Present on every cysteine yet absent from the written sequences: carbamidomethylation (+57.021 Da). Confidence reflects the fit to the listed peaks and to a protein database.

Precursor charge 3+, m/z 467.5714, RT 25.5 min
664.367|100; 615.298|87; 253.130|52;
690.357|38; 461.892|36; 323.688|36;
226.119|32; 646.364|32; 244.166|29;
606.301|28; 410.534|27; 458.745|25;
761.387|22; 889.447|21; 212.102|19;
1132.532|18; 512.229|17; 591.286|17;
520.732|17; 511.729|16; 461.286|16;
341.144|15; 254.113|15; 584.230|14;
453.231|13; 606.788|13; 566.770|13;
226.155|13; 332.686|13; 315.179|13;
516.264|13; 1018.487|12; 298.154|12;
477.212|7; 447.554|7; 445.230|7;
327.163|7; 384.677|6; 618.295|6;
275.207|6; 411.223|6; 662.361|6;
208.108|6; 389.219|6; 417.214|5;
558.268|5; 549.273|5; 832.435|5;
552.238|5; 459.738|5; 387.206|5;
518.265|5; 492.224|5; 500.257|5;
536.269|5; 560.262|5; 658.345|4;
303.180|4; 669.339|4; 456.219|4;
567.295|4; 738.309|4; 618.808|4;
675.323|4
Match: (+43.01)-KPNEGADGQWKK
ID confidence: 99%
Next best: none found
Elemental formula: C60H93N19O20
Explained intensity: 42%
Neutral mass: 1399.692 Da
Residues the ladder does not order: G8-Q9
Labelled peaks: y2 at 275.207, y5^2+ at 323.688, int. PNE at 341.144, y11^3+ at 410.534, y8^2+ at 445.230, y3 at 461.286, precursor-NH3^3+ at 461.892, int. GQWK at 500.257, b5-NH3 at 552.238, y10^2+ at 566.770, int. PNEGAD at 584.230, y11-H2O^2+ at 606.301, y11-NH3^2+ at 606.788, y11^2+ at 615.298, y5 at 646.364, b7-NH3 at 738.309, y6 at 761.387, y7 at 832.435, y8 at 889.447, y9 at 1018.487, y10 at 1132.532

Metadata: Source organism: Homo sapiens. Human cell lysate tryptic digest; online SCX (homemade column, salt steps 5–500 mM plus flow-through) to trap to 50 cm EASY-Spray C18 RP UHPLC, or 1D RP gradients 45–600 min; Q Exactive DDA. Sample details: material: cell lysate tryptic digest; method: 1D RP UHPLC-MS/MS, 240 min gradient. Protein cleavage by trypsin. Ion dissociation was performed by HCD.